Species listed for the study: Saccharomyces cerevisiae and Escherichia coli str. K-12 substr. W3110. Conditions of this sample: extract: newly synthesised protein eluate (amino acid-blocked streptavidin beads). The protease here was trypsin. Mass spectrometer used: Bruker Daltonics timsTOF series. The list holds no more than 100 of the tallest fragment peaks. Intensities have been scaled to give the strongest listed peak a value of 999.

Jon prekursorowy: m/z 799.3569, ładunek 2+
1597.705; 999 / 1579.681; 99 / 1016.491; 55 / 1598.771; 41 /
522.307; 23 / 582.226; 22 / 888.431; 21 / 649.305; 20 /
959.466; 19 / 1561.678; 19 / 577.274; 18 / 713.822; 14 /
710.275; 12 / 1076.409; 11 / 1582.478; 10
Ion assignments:
522.307 → y4
888.431 → y7 +NHD
959.466 → y8 +A
1016.491 → y9 +G
577.274 → y10^2 +H
649.305 → y12^2 +SG
713.822 → y13^2 +E
582.226 → b6
710.275 → b8 +GA
1076.409 → b11 +NHD
1597.705 → prec
Peptide: GNESGHGANHDALYR (prob. 99%)
Share of listed intensity explained: 88%
Backbone bonds with an ion: 7 of 14
Protein: Beta-galactosidase (lacZ, Q8X685)
Protein positions: 460-474
Organism: Escherichia coli
Observed mass: 1596.699 Da
Cleavage: one end was not made by the enzyme
Stretches of unproven order: G1-N2, S4-G5, N9-D11, A12-R15